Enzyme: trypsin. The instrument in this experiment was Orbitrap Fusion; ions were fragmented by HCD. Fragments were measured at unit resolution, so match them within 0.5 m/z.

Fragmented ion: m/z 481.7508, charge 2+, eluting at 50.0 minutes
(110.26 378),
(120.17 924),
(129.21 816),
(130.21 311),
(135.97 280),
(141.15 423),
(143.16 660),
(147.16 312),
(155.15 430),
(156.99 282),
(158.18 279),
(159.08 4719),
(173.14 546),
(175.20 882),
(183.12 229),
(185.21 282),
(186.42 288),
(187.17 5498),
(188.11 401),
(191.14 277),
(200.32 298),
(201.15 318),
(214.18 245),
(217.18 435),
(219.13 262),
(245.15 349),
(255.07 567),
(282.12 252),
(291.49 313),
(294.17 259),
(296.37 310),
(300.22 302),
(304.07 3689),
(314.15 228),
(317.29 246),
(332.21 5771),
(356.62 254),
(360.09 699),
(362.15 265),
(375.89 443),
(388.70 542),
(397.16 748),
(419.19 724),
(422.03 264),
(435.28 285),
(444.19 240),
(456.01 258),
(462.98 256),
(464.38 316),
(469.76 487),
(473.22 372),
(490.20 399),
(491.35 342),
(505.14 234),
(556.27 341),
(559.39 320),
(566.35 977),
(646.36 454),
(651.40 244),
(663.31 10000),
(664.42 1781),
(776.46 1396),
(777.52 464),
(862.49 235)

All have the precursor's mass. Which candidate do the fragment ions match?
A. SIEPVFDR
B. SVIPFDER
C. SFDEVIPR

SVIPFDER, candidate B. b and y ion matches: 3 for A, 11 for B and 1 for C.

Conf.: high
Assigned peaks: {"imm(F)": 120.17, "a2": 159.08, "y1": 175.20, "b2": 187.17, "b3-H2O": 282.12, "b3": 300.22, "y2": 304.07, "y5^2": 332.21, "y3": 419.19, "y4": 566.35, "y5": 663.31, "y5 M+1": 664.42, "y6": 776.46, "y6 M+1": 777.52}